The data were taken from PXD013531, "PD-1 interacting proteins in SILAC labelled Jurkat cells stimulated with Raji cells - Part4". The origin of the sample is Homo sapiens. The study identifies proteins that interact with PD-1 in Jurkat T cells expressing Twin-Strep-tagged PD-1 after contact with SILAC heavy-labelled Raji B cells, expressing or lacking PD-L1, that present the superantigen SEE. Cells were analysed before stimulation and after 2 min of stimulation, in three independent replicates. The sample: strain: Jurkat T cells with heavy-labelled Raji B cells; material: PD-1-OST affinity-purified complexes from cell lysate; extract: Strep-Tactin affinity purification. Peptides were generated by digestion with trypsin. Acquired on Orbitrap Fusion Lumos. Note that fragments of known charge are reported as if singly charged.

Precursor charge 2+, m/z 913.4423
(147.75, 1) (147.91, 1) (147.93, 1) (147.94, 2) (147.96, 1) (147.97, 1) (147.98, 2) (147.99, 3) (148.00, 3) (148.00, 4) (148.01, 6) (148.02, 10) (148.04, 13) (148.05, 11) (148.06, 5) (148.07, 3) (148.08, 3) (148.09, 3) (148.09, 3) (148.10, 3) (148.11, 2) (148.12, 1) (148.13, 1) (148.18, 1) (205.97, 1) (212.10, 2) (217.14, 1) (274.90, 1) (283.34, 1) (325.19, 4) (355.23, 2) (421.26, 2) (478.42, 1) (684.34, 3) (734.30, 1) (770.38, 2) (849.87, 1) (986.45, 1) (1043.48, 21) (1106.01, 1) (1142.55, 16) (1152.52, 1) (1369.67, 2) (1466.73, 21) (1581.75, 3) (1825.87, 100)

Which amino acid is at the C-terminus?
Arginine [R].

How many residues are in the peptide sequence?
16 residues long.

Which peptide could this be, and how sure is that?
IMDPNIVGSEHYDVAR[+10.0083]
Assignment confidence: 99%

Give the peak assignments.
{"a2": 217.14, "PNI internal": 325.19, "y3": 355.23, "b6": 684.34, "y6": 770.38, "y8": 986.45, "y9": 1043.48, "y10": 1142.55, "y12": 1369.67, "y13": 1466.73, "y14": 1581.75, "parent": 1825.87}

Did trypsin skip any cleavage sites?
Missed sites: 0.

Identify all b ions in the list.
b6.

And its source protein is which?
ATP synthase F(1) complex subunit beta, mitochondrial (ATP5F1B, P06576), residues 407 to 422.

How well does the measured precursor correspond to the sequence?
That is an error of -0.2 ppm, since the calculated m/z is 913.4425.